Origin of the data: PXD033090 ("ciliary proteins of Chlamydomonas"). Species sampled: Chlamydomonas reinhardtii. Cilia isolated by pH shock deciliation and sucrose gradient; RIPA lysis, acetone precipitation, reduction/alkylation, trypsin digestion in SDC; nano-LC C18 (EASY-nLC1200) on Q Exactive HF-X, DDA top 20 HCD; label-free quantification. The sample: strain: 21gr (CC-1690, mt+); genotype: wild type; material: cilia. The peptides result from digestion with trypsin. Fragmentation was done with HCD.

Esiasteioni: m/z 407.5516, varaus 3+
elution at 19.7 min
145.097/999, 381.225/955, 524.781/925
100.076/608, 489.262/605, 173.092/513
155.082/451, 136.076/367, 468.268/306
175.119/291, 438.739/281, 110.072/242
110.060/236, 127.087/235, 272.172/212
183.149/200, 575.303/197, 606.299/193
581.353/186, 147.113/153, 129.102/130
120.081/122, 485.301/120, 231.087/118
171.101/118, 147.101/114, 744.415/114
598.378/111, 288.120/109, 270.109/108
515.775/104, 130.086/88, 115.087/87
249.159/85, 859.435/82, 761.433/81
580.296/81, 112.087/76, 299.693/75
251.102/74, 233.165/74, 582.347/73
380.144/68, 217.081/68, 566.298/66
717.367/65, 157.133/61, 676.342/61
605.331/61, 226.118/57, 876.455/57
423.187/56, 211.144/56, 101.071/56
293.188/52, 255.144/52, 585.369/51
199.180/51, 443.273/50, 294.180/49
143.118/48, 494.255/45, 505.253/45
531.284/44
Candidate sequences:
1) ATATDYLGRPR, probability 99%
Modified residues: none; Calculated mass: 1219.6309 Da; Precursor error: +1.7 ppm; Share of listed intensity explained: 64%; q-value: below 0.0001; Protein: EFHB C-terminal EF-hand domain-containing protein (CHLRE_18g749947v5, A0A2K3CNK8); Position in protein: 236-246; Stretches of unproven order: L7-R9
Assigned peaks:
145.097/999 <a2+>, 381.225/955 <y6++>, 524.781/925 <y9++>
100.076/608 <?>, 489.262/605 <y8++>, 173.092/513 <b2+>
155.082/451 <b2-H2O+>, 136.076/367 <immonium Y>, 468.268/306 <y4-NH3+>
175.119/291 <y1+>, 438.739/281 <y7++>, 110.072/242 <?>
110.060/236 <?>, 127.087/235 <?>, 272.172/212 <y2+>
183.149/200 <?>, 575.303/197 <y10++>, 606.299/193 <?>
581.353/186 <y5-NH3+>, 147.113/153 <?>, 129.102/130 <?>
120.081/122 <?>, 485.301/120 <?>, 231.087/118 <?>
171.101/118 <?>, 147.101/114 <?>, 744.415/114 <y6-NH3+>
598.378/111 <y5+>, 288.120/109 <internal ATD>, 270.109/108 <internal ATD-H2O>
515.775/104 <y9-H2O++>, 130.086/88 <?>, 115.087/87 <?>
249.159/85 <?>, 859.435/82 <y7-NH3+>, 761.433/81 <?>
580.296/81 <?>, 112.087/76 <immonium R-NH3>, 299.693/75 <y5++>
251.102/74 <?>, 233.165/74 <?>, 582.347/73 <?>
380.144/68 <internal TDY>, 217.081/68 <internal TD>, 566.298/66 <y10-H2O++>
717.367/65 <?>, 157.133/61 <?>, 676.342/61 <?>
605.331/61 <?>, 226.118/57 <b3-H2O+>, 876.455/57 <?>
423.187/56 <?>, 211.144/56 <?>, 101.071/56 <?>
293.188/52 <?>, 255.144/52 <y2-NH3+>, 585.369/51 <?>
199.180/51 <?>, 443.273/50 <?>, 294.180/49 <?>
143.118/48 <?>, 494.255/45 <?>, 505.253/45 <?>
531.284/44 <?>